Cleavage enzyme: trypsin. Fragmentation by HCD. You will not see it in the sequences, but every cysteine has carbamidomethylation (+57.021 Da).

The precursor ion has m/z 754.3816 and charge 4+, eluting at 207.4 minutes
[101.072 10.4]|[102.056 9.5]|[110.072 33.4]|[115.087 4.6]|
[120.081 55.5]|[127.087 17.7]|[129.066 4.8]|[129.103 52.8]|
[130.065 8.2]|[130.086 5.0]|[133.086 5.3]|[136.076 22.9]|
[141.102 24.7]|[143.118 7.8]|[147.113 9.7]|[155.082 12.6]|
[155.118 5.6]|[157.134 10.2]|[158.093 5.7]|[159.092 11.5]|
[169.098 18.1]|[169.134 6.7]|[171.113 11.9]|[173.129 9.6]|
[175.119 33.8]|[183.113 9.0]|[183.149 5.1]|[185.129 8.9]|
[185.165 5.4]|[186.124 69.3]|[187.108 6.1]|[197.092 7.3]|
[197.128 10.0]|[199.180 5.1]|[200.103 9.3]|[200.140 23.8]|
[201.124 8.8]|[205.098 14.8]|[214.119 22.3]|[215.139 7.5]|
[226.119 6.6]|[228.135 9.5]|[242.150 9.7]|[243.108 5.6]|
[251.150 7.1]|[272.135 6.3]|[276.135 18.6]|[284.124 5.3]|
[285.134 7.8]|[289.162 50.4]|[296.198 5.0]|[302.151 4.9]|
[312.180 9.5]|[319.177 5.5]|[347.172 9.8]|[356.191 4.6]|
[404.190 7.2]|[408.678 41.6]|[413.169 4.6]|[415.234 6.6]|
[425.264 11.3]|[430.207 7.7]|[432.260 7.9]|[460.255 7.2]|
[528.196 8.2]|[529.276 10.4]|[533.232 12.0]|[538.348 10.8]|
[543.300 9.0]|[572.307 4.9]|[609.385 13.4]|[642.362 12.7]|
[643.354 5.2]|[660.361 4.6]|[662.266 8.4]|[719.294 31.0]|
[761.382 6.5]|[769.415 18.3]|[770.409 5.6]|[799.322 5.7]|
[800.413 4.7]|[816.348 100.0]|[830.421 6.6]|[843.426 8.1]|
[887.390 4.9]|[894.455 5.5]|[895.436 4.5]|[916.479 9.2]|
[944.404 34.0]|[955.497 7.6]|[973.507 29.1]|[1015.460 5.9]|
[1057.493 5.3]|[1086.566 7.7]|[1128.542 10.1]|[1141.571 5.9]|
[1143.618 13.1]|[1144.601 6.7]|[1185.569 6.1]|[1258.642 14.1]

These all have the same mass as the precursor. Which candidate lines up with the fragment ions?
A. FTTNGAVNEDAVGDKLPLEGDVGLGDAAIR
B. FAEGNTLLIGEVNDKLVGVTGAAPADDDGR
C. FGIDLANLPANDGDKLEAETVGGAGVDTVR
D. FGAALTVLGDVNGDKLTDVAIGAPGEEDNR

Option D: FGAALTVLGDVNGDKLTDVAIGAPGEEDNR. Matching the b and y ions to the spectrum gives 1 for A, 8 for B, 2 for C and 16 for D.

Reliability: secure
Peak identities: 816.348 -> y7; 120.081 -> immonium F; 289.162 -> y2; 408.678 -> y7^2; 944.404 -> y9; 175.119 -> y1; 719.294 -> y6; 276.135 -> b3; 205.098 -> b2; 642.362 -> b7-H2O; 533.232 -> y4; 1128.542 -> y11; 347.172 -> b4; 242.150 -> int(AIG); 102.056 -> immonium E; 200.103 -> int(GAA); 543.300 -> b6-H2O; 528.196 -> int(PGEED); 432.260 -> a5; 460.255 -> b5; 404.190 -> y3; 226.119 -> int(GAP); 272.135 -> y2-NH3; 799.322 -> y7-NH3; 158.093 -> y1-NH3; 319.177 -> a4; 894.455 -> b18^2; 284.124 -> int(PGE); 1057.493 -> y10; 887.390 -> y8; 413.169 -> int(PGEE)